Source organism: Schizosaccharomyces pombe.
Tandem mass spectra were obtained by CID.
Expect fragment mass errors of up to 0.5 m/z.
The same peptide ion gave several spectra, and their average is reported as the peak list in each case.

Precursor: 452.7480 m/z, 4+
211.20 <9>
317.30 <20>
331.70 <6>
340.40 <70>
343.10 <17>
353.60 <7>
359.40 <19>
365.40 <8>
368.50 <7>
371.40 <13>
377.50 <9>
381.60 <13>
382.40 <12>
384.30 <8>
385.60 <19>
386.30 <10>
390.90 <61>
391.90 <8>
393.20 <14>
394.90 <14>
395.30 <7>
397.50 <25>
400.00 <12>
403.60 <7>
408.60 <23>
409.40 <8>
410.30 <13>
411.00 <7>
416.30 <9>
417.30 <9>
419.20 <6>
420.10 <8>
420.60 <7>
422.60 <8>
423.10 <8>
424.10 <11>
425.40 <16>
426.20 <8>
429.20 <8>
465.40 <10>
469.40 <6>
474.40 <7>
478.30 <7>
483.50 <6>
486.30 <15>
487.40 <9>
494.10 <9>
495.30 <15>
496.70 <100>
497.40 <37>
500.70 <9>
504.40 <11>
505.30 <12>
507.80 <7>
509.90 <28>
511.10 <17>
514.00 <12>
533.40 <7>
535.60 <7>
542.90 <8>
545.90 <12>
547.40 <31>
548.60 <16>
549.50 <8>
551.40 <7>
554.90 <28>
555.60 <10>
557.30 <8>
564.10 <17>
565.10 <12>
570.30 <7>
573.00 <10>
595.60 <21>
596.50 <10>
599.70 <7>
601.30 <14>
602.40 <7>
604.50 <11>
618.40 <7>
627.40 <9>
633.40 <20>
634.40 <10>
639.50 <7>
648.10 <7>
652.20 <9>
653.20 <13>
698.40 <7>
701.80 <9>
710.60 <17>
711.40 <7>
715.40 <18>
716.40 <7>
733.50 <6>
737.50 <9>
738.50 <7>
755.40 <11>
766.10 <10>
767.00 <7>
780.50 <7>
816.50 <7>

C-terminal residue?
The residue is lysine (K).

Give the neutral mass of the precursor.
Result 1806.963 Da; calc: (m/z − 1.00728) × 4.

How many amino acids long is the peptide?
It contains 15 residues.

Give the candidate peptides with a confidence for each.
KIEDDNTLVFHVHLK
Confidence: secure
Competing matches: n/a

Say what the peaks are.
633.40 y5; 780.50 y6; 390.90 y6^2; 496.70 y8^2; 547.40 y9^2; 604.50 y10^2; 486.30 b4; 601.30 b5; 715.40 b6; 816.50 b7; 465.40 b8^2; 698.40 b6-17; 602.40 b5+i; 634.40 y5+i; 716.40 b6+i

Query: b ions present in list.
b4, b5, b6, b7 and b8.

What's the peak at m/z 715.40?
m/z 715.40 = b6; the first 6 residues (KIEDDN), charge 1+.

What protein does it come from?
Large ribosomal subunit protein uL23A (rpl2501, Q10330), residues 74 to 88; it is shared, with other genes numbering 1.